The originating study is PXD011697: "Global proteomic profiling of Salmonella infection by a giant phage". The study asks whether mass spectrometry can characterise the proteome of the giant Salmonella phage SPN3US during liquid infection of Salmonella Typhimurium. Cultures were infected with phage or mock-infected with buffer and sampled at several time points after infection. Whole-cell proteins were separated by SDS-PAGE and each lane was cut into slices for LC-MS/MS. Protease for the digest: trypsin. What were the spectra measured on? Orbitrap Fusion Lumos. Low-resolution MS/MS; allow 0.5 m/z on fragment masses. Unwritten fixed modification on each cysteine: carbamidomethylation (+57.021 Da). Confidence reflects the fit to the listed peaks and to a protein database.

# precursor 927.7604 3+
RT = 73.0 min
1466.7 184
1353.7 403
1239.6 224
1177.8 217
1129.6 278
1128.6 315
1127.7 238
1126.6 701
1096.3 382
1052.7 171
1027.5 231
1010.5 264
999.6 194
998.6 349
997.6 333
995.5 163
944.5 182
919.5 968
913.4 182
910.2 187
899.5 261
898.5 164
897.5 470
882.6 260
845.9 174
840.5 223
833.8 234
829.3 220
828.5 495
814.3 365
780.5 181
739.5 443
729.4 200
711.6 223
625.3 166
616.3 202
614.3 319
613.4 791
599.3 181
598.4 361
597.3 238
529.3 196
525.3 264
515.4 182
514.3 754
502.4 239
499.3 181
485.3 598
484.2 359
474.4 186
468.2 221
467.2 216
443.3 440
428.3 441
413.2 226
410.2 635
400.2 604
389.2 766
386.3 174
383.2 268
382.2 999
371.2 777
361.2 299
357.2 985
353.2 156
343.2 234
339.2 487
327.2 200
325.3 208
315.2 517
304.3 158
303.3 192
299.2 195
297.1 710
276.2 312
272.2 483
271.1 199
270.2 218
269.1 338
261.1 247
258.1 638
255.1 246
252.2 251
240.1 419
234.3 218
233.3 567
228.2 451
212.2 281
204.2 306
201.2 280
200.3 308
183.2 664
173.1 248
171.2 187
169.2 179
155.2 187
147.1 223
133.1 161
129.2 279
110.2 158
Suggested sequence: EAGGIVSDFTGGHNYM[Oxidation]MTGNIVAGNPR (confidence 0.80); else EAGGIVSDFTGGHNYMM[Oxidation]TGNIVAGNPR (confidence 0.20)
Same sequence; the site is what is uncertain.
Labelled peaks, assuming the first:
y2: 272.2
y3: 386.3
y4: 443.3
y5: 514.3
y6: 613.4
y8: 840.5
y9: 897.5
y10: 998.6
y15(2+): 845.9
y22(2+): 1177.8
b3: 258.1
b4: 315.2
b5: 428.3
b8: 729.4
y18-H2O(2+): 944.5
b3-H2O: 240.1
b4-H2O: 297.1
b5-H2O: 410.2
a2: 173.1
a6: 499.3
imm H: 110.2
y5 iso1: 515.4
y9 iso1: 898.5
y10 iso1: 999.6